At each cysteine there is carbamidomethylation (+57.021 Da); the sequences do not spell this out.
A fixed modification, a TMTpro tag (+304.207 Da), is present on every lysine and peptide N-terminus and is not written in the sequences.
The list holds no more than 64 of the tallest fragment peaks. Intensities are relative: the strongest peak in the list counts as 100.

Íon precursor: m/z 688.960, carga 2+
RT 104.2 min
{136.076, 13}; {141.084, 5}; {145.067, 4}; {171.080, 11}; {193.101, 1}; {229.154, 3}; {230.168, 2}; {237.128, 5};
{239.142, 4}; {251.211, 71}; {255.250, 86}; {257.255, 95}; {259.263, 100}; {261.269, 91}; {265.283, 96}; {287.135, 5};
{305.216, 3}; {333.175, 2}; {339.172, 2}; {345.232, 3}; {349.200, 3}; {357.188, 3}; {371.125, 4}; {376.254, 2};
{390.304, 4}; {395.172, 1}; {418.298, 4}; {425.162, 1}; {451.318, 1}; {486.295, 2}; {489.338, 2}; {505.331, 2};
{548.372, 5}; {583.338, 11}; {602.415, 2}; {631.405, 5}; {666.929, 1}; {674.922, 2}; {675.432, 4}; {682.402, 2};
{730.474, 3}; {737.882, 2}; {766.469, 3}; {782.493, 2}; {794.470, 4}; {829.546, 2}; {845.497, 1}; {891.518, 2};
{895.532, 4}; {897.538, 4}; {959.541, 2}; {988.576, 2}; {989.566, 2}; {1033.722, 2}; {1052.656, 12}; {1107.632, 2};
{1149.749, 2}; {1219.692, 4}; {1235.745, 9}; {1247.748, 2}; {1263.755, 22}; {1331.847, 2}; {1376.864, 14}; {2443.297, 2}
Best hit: ALIQVPK (90%)
Modifications: only the fixed ones | Chemical formula: C52[13C]14H115N11[15N]4O15 | Calculated monoisotopic mass: 1375.9048 Da | Matched intensity: 2% | Source protein: Enoyl-[acyl-carrier-protein] reductase, mitochondrial (Mecr, G3H1X7)
Fragment matches: 451.318: y1+, 548.372: y2+, 376.254: b1+, 489.338: b2+, 602.415: b3+, 730.474: b4+, 829.546: b5+, 305.216: cleaved tag

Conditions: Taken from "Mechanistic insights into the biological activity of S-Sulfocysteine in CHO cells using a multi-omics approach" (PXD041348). Biological source: Cricetulus griseus. Sample details: run type: fraction series; strain: CHO-K1 GS; material: cells; extract: tryptic peptides, high pH reversed-phase fraction; fraction: fraction 4. Cleavage enzyme: trypsin. Analysis was carried out on timsTOF Pro.